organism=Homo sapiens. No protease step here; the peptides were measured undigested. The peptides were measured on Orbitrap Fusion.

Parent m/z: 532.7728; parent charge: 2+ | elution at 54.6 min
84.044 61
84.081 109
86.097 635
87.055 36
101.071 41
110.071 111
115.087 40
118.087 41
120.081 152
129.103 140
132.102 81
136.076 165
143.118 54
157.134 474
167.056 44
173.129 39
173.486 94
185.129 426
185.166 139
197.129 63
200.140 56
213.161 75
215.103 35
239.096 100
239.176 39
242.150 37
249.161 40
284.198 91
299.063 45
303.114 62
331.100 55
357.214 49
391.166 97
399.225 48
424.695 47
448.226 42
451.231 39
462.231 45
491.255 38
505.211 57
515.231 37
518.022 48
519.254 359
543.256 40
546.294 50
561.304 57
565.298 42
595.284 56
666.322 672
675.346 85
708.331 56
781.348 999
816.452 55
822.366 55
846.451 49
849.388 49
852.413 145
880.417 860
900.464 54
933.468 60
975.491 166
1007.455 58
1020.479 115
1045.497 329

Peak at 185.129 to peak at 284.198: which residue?
The interval measures 99.069 and matches valine (V), residue mass 99.068.

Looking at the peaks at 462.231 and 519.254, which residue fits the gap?
Gap 57.023: glycine (G), residue mass 57.021.

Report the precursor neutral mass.
1063.531 Da, found by subtracting 1.00728 from the m/z and multiplying the difference by 2.

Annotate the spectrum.
462.231  y4
519.254  y5 +G
666.322  y6 +F
781.348  y7 +D
880.417  y8 +V
185.129  b2 +AL
284.198  b3 +V
399.225  b4 +D
546.294  b5 +F
846.451  b8 +GSR
975.491  b9 +E
157.134  a2
185.166  internal-LV-CO
213.161  internal-LV
215.103  internal-VD
84.044  imm. E-H2O
86.097  imm. L/I
120.081  imm. F

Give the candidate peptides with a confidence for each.
ALVDFGSREA, secure
Probably mixed in: YLGNINPQM(ox) (2+, m/z 533.26): y3 391.166, y4 505.211, b5 561.304, b6 675.346, b8 900.464